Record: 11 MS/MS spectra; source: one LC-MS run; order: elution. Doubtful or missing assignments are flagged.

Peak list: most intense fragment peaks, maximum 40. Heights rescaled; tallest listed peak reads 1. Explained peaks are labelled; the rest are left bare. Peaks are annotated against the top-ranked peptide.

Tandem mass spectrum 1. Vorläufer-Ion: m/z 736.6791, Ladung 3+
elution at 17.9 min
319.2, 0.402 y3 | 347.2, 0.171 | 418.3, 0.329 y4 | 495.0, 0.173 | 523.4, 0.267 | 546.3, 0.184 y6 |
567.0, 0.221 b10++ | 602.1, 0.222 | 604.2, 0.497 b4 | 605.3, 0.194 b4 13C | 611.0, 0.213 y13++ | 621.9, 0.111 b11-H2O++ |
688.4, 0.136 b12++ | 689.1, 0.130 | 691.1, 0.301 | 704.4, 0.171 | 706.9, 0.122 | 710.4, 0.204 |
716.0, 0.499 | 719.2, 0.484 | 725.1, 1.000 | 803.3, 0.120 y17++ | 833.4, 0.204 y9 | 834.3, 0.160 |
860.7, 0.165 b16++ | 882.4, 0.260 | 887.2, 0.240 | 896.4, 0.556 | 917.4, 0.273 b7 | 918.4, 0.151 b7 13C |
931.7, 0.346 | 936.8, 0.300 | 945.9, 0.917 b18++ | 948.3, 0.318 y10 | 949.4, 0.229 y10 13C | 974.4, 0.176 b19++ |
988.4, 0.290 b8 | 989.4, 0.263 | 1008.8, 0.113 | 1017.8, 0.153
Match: [+229.1629]-SVSTPSEAGSQDS[+27.9949]GDGAVGSR [0.80]
Observed mass: 2207.015 Da

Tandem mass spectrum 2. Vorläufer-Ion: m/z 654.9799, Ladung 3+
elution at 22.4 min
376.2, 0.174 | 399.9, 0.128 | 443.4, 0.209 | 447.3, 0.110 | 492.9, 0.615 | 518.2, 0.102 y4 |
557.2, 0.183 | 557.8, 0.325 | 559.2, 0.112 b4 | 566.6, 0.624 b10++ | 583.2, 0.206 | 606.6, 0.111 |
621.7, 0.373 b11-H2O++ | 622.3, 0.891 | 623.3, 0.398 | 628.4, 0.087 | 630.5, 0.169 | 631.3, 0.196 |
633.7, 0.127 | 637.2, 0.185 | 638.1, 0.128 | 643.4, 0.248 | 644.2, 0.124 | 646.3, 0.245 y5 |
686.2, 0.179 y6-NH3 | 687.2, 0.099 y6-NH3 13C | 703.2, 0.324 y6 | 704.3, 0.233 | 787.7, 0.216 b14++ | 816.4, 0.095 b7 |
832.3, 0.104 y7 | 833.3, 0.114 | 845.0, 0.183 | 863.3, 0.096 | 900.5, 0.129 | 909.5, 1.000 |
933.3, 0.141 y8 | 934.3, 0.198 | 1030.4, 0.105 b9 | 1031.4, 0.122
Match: [+229.1629]-GQGSVSAS[+27.9949]VTEGQQNEQ [0.30] / [+229.1629]-GQGSVS[+27.9949]ASVTEGQQNEQ [0.05]
The doubt is over which residue is modified.
Observed mass: 1961.918 Da

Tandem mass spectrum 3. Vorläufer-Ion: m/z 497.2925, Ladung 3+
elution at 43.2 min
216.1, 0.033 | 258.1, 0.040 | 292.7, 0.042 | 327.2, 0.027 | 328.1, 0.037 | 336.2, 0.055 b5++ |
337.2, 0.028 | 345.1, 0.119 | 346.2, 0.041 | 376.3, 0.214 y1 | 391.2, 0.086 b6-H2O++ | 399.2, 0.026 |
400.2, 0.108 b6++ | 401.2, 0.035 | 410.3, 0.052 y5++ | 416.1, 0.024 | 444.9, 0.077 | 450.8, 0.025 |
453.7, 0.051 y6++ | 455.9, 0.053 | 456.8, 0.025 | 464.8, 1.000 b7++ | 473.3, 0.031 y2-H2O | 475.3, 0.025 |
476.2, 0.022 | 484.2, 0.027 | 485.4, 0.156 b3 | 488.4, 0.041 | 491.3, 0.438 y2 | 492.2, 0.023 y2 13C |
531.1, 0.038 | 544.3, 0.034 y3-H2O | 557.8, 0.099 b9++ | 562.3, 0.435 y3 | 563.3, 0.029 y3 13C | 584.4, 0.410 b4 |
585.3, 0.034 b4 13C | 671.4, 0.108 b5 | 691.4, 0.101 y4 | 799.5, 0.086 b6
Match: [+229.1629]-ALAVSQEADK[+229.1629] [0.99]
Modified residues: a TMT 6/10/11-plex tag on the N-terminus and a TMT 6/10/11-plex tag on K10; Monoisotopic mass: 1488.8554 Da; Taxon: Homo sapiens; Observed mass: 1488.856 Da

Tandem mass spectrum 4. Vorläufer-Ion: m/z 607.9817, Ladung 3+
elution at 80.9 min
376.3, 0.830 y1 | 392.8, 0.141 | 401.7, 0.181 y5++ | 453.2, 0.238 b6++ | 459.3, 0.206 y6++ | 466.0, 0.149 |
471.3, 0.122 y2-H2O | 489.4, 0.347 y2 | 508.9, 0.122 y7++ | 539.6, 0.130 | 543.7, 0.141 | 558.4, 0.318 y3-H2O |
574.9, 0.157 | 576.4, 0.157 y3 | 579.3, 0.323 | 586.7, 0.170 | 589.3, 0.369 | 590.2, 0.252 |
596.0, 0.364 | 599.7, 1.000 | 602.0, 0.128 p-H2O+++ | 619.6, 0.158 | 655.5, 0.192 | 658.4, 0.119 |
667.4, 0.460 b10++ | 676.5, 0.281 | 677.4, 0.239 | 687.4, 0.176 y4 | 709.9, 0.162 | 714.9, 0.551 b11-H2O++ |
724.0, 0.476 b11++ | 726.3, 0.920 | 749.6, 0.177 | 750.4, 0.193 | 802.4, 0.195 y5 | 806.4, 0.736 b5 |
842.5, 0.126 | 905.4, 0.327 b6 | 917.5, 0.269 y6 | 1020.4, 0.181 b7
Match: [+229.1629]-NFGEEVDDE[-18.0106]SLK[+229.1629] [0.40] / [+229.1629]-NFGEEVDDES[-18.0106]LK[+229.1629] [0.25] / [+229.1629]-NFGEEVDD[-18.0106]ESLK[+229.1629] [0.20]
The doubt is over which residue is modified.
Taxon: Homo sapiens; Observed mass: 1820.923 Da

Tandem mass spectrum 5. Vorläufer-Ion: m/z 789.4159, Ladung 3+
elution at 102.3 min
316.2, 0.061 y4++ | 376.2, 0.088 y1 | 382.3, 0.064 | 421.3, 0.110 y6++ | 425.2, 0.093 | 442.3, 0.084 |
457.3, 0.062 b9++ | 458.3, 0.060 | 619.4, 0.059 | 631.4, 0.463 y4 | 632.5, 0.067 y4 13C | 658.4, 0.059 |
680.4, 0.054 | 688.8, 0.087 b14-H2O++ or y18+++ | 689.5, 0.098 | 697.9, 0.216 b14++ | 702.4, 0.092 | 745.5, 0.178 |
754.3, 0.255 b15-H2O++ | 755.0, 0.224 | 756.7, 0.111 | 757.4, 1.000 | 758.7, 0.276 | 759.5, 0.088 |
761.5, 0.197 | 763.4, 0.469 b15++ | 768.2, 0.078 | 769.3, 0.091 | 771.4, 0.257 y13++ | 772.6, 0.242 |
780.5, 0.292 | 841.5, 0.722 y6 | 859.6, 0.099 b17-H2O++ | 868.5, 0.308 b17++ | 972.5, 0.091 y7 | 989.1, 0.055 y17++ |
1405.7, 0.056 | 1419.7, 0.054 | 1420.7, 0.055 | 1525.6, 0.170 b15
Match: TSNSQHGNSAPSLLMPLPGTK[+229.1629] [0.90]
Modified residues: a TMT 6/10/11-plex tag on K21; Monoisotopic mass: 2365.2263 Da; Taxon: Homo sapiens; Observed mass: 2365.226 Da

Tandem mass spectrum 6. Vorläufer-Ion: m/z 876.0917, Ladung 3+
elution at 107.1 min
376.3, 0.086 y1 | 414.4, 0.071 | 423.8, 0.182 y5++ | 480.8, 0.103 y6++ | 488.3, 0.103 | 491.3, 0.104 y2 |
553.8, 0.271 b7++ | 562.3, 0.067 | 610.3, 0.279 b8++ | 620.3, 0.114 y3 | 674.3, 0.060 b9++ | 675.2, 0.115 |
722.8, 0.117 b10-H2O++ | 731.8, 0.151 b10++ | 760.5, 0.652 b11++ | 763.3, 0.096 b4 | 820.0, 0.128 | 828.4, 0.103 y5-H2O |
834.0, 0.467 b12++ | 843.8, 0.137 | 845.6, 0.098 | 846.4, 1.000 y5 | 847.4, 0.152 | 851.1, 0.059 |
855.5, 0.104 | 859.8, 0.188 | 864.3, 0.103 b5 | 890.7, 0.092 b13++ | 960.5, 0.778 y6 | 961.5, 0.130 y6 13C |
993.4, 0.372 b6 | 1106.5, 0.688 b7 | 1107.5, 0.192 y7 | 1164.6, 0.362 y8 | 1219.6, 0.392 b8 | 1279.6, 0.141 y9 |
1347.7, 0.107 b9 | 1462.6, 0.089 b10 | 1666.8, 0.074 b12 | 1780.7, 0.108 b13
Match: [+229.1629]-M[+15.9949]EEQTEILQN[+0.9840]GFNPEEDK[+229.1629] [0.99]
Modified residues: a TMT 6/10/11-plex tag on the N-terminus, oxidation on M1, deamidation on N10 and a TMT 6/10/11-plex tag on K18; Monoisotopic mass: 2625.2522 Da; Taxon: Homo sapiens; Observed mass: 2625.253 Da

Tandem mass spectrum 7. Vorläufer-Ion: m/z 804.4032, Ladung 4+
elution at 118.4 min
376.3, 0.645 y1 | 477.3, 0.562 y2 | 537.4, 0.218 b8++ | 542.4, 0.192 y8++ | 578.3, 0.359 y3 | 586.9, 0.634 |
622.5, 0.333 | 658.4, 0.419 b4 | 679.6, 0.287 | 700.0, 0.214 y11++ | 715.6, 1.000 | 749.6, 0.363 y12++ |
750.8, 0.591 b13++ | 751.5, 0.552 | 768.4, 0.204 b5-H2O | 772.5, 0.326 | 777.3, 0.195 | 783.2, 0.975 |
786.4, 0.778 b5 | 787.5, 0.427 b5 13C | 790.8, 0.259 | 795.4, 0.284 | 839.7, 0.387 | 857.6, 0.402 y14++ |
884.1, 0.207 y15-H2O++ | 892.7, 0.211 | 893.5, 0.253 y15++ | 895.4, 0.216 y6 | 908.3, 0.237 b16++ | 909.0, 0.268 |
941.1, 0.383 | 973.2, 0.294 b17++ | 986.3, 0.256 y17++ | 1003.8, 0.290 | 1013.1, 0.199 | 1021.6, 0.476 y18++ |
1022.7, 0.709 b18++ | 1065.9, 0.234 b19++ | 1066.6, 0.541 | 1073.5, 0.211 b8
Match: [+229.1629]-TDVIQGDDVADAASEVEVSSTSETTTK[+229.1629] as its M+1 isotope [0.99]
Modified residues: a TMT 6/10/11-plex tag on the N-terminus and a TMT 6/10/11-plex tag on K27; Monoisotopic mass: 3212.5826 Da; Observed mass: 3213.584 Da (M+1 peak)

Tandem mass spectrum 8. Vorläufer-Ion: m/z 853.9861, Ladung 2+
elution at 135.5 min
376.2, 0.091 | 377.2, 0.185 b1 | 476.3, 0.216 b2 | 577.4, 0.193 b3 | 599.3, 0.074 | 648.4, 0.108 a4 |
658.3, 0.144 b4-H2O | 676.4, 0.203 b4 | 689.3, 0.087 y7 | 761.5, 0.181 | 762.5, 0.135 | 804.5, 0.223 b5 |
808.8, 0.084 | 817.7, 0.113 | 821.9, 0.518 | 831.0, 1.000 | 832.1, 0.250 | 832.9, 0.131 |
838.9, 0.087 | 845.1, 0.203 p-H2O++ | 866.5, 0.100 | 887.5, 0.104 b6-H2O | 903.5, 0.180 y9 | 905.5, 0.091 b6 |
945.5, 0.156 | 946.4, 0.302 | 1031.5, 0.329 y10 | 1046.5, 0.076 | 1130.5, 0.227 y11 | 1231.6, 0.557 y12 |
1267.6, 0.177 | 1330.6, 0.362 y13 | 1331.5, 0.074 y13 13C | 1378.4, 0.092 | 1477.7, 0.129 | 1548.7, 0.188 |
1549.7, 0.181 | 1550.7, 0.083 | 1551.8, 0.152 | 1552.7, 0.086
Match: [+229.1629]-FVTVQTIS[+27.9949]GTGALR [0.60] / [+229.1629]-FVTVQTISGT[+27.9949]GALR [0.25]
The doubt is over which residue is modified.
Taxon: Homo sapiens; Observed mass: 1705.958 Da

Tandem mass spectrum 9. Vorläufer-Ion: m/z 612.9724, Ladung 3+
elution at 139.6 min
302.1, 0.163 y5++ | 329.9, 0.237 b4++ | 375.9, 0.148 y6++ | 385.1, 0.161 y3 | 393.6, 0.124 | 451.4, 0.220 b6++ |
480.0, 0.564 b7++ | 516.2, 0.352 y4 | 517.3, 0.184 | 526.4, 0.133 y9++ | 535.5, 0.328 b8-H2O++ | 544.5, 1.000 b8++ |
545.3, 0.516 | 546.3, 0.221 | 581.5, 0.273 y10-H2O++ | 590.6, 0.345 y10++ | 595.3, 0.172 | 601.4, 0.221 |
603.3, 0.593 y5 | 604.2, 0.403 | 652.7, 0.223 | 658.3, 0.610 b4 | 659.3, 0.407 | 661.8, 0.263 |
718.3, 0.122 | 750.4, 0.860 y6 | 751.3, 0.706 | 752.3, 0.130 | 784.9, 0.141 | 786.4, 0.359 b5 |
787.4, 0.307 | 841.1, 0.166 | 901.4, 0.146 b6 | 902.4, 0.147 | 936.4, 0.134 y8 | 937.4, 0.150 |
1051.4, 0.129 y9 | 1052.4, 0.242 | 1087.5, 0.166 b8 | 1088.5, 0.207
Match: [+229.1629]-DSLLQDGEFSMD[-18.0106]LR [0.25] / [+229.1629]-DSLLQDGEFS[-18.0106]MDLR [0.10]
The doubt is over which residue is modified.
Observed mass: 1835.895 Da

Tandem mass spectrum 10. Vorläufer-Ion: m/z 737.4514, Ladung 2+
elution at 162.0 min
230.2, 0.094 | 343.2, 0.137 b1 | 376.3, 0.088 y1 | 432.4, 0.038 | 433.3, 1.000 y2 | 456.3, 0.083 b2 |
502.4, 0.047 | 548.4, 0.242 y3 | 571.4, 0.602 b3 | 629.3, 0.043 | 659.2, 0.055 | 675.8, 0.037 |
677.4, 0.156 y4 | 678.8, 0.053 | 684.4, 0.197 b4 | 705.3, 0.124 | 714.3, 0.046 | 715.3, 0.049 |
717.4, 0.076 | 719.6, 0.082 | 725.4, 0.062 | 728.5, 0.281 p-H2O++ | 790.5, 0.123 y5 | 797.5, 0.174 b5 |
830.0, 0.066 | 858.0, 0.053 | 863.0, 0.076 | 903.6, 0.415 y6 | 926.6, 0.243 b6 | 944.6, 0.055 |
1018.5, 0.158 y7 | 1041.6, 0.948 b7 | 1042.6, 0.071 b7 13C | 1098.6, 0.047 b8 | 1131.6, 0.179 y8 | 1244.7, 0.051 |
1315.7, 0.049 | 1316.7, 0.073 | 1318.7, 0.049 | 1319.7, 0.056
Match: [+229.1629]-IIDLLEN[+0.9840]GK[+229.1629] [0.99]
Modified residues: a TMT 6/10/11-plex tag on the N-terminus, deamidation on N7 and a TMT 6/10/11-plex tag on K9; Monoisotopic mass: 1472.8856 Da; Taxon: Homo sapiens; Observed mass: 1472.888 Da

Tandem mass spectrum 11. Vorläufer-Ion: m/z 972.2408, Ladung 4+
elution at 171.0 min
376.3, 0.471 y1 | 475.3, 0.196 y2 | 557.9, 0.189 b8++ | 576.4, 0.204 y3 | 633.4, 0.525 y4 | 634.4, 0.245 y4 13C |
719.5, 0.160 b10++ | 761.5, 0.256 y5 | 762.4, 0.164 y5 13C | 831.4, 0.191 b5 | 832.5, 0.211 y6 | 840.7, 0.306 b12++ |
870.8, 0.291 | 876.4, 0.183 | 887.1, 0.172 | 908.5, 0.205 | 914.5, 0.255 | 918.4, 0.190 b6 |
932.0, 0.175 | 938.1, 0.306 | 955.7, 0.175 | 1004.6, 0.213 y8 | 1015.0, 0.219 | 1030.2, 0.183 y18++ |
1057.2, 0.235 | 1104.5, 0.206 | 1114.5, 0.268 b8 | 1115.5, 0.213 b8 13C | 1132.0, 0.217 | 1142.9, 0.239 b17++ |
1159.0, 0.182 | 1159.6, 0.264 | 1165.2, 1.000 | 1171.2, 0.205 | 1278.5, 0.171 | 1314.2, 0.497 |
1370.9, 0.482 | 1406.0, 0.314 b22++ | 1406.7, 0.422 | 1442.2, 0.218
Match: [+229.1629]-QTQDESPVYC[+57.0215]LEFNSQQTQLLAAGDAQGTVK[+229.1629] as its M+1 isotope [0.30] / [+229.1629]-QTQDESPVYC[+57.0215]LEFN[+0.9840]SQQTQLLAAGDAQGTVK[+229.1629] [0.20] / [+229.1629]-QTQDESPVYC[+57.0215]LEFNSQQ[+0.9840]TQLLAAGDAQGTVK[+229.1629] [0.05] / [+229.1629]-QTQDESPVYC[+57.0215]LEFNSQ[+0.9840]QTQLLAAGDAQGTVK[+229.1629] [0.05]
Observed mass: 3884.934 Da (M+1 peak)

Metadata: The sample was sourced from Homo sapiens. The sample: run type: fraction series; strain: Jurkat; material: cells; health: T-cell acute lymphoblastic leukemia cell line; time: 4 hours; tmt channels: vehicle (DMSO) x3, ALV1 1 µM, ALV2 1 µM; fraction: 2. Proteolysis was carried out with trypsin. Tandem mass spectra were obtained on Orbitrap Fusion Lumos by means of CID fragmentation. Fragment m/z values are accurate only to about 0.5.